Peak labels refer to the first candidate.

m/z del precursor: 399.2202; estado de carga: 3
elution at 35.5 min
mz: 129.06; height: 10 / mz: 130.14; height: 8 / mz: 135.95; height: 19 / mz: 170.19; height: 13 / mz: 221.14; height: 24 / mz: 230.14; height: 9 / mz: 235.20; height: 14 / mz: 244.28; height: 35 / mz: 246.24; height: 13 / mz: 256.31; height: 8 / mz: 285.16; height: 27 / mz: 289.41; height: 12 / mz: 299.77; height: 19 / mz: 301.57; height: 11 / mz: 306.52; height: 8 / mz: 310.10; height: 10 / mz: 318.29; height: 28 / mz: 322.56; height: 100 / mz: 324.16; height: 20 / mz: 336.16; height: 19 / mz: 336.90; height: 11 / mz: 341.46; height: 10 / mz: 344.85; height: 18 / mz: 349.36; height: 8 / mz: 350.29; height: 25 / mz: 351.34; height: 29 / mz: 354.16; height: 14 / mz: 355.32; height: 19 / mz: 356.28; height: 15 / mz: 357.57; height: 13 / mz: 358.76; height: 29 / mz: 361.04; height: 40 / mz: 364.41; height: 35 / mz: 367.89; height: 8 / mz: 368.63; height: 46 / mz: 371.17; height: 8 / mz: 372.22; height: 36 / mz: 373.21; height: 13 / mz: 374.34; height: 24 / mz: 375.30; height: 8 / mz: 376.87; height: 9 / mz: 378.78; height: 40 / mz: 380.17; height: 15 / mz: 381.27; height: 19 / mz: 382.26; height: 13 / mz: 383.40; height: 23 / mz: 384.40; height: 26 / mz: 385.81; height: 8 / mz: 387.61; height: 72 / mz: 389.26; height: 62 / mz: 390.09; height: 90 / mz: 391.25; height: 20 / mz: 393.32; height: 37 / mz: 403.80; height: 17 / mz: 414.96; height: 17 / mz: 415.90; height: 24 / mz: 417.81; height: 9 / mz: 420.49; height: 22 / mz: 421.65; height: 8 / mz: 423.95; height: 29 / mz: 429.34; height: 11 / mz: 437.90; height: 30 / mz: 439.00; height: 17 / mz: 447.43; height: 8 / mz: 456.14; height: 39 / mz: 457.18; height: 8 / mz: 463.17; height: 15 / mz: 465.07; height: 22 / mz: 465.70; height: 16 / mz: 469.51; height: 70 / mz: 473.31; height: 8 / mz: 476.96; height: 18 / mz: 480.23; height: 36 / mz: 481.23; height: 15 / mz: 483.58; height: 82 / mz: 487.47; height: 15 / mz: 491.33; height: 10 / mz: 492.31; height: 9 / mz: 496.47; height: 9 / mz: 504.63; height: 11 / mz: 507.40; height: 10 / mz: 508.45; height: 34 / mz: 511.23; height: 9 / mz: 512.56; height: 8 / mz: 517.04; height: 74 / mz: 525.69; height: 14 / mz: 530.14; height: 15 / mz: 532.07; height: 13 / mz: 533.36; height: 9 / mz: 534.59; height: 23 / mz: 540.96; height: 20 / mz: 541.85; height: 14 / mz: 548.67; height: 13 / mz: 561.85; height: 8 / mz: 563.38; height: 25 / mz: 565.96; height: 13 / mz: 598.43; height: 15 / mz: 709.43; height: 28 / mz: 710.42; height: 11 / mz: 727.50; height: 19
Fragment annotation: 244.28 [y4 2+]; 246.24 [y2]; 285.16 [b2]; 299.77 [b5 2+ or y5 2+]; 364.41 [y6 2+]; 372.22 [b3]; 374.34 [y3]; 375.30 [y3 iso1]; 393.32 [parent-H2O 3+]; 447.43 [y8-H2O 2+]; 456.14 [y8 2+]; 469.51 [y4-H2O or b4]; 487.47 [y4]; 530.14 [y9 2+]; 598.43 [y5 or b5]; 709.43 [b6]; 710.42 [b6 iso1]; 727.50 [y6]
Peptide call: HFSPEE(-h2o)LKVK, 0.70; HFS(-h2o)PEELKVK, 0.10; HFSPE(-h2o)ELKVK, 0.05
The fragments leave the site open.
Taxon: Mus musculus; Precursor neutral mass: 1194.639 Da

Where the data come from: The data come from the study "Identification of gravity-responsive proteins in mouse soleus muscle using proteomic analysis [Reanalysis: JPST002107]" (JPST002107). Taxon: Mus musculus. The sample was digested using trypsin. MS/MS acquired on LTQ Orbitrap Elite. Fragment masses are of low resolution, good to about 0.5 m/z.